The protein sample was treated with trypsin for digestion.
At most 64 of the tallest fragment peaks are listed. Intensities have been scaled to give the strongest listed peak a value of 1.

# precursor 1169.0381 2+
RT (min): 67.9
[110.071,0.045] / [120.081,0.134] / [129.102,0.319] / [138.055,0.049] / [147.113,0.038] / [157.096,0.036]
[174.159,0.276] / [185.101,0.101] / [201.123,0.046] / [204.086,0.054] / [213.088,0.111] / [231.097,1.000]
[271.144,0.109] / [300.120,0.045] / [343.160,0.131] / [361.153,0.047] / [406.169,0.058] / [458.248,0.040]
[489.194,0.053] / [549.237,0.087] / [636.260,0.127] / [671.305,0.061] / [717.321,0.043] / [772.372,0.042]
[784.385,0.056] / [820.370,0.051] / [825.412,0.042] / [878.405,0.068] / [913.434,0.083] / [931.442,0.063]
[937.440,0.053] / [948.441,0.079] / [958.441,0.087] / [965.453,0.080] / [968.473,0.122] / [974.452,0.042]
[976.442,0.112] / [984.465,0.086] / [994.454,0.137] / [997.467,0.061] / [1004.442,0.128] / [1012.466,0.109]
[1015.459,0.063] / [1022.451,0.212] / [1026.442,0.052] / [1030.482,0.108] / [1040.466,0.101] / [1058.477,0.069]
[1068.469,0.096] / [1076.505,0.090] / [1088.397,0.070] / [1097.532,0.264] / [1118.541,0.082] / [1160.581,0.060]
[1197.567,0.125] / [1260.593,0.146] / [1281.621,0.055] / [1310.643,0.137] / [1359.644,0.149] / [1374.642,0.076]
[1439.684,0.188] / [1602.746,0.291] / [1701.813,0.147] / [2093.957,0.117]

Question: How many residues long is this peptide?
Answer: The peptide has 21 residues.

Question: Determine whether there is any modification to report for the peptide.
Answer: Modifications to report: none.

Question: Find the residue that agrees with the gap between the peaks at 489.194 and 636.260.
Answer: With a residue mass of 147.068, phenylalanine (F) matches the gap of 147.066.

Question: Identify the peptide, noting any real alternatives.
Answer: LDNPSGSLEFHLEYVFNGSPD
Certainty: 99%

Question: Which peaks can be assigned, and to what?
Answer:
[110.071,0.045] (Imm-H) / [120.081,0.134] (Imm-F) / [129.102,0.319] (unknown) / [138.055,0.049] (unknown) / [147.113,0.038] (unknown) / [157.096,0.036] (unknown)
[174.159,0.276] (unknown) / [185.101,0.101] (unknown) / [201.123,0.046] (a2) / [204.086,0.054] (unknown) / [213.088,0.111] (y2-H2O) / [231.097,1.000] (y2)
[271.144,0.109] (unknown) / [300.120,0.045] (y3-H2O) / [343.160,0.131] (b3) / [361.153,0.047] (unknown) / [406.169,0.058] (unknown) / [458.248,0.040] (unknown)
[489.194,0.053] (y5) / [549.237,0.087] (unknown) / [636.260,0.127] (y6) / [671.305,0.061] (b7) / [717.321,0.043] (y7-H2O) / [772.372,0.042] (unknown)
[784.385,0.056] (b8) / [820.370,0.051] (unknown) / [825.412,0.042] (unknown) / [878.405,0.068] (unknown) / [913.434,0.083] (b9) / [931.442,0.063] (unknown)
[937.440,0.053] (unknown) / [948.441,0.079] (unknown) / [958.441,0.087] (unknown) / [965.453,0.080] (unknown) / [968.473,0.122] (unknown) / [974.452,0.042] (unknown)
[976.442,0.112] (unknown) / [984.465,0.086] (unknown) / [994.454,0.137] (unknown) / [997.467,0.061] (unknown) / [1004.442,0.128] (unknown) / [1012.466,0.109] (unknown)
[1015.459,0.063] (unknown) / [1022.451,0.212] (unknown) / [1026.442,0.052] (unknown) / [1030.482,0.108] (unknown) / [1040.466,0.101] (unknown) / [1058.477,0.069] (unknown)
[1068.469,0.096] (unknown) / [1076.505,0.090] (unknown) / [1088.397,0.070] (unknown) / [1097.532,0.264] (unknown) / [1118.541,0.082] (unknown) / [1160.581,0.060] (unknown)
[1197.567,0.125] (b11) / [1260.593,0.146] (unknown) / [1281.621,0.055] (unknown) / [1310.643,0.137] (b12) / [1359.644,0.149] (unknown) / [1374.642,0.076] (unknown)
[1439.684,0.188] (b13) / [1602.746,0.291] (b14) / [1701.813,0.147] (b15) / [2093.957,0.117] (unknown)

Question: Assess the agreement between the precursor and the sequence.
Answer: Theoretical m/z 1169.0371; mass error +0.8 ppm.

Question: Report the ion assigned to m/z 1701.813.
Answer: m/z 1701.813 = b15; the first 15 residues (LDNPSGSLEFHLEYV), charge 1+.

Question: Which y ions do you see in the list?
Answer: y2, y5 and y6.

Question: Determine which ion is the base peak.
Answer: The peak at m/z 231.097 is assigned to y2, which represents the last 2 residues (PD), charge 1+.